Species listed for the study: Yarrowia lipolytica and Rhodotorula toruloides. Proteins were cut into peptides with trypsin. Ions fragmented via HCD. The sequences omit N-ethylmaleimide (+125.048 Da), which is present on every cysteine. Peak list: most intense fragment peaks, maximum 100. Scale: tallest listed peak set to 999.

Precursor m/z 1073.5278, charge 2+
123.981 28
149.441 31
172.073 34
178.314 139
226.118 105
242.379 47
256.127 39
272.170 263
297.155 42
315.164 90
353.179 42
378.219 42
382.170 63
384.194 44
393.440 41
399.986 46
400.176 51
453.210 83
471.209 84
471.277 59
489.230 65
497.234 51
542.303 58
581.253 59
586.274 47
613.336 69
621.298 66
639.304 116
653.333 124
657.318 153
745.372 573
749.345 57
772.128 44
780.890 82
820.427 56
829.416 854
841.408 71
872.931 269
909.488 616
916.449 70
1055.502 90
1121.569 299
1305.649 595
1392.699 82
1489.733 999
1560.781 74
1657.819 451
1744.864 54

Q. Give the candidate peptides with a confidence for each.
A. {"ATAASSPAPSPSPDPAQAAAQPR": "99%"}

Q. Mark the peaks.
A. y15 (1489.733) | y17^2+ (829.416) | y9 (909.488) | y13 (1305.649) | y15^2+ (745.372) | y17 (1657.819) | y11 (1121.569) | y18^2+ (872.931) | y2 (272.170) | b8 (657.318) | y13^2+ (653.333) | b8-H2O (639.304) | b3-H2O (226.118) | b4 (315.164) | y14 (1392.699) | y16^2+ (780.890) | y16 (1560.781) | b10 (841.408) | y19^2+ (916.449) | y6 (613.336) | b6 (489.230) | PSPSPD internal (581.253) | y5 (542.303) | y18 (1744.864) | b7 (586.274) | b4-H2O (297.155) | SPAP internal (353.179) | SPA internal (256.127)

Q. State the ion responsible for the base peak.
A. The ion at m/z 1489.733 is y15, corresponding to the last 15 residues (PSPSPDPAQAAAQPR), charge 1+.

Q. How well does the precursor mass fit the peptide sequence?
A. Theory gives m/z 1073.5298; the error is then -1.9 ppm.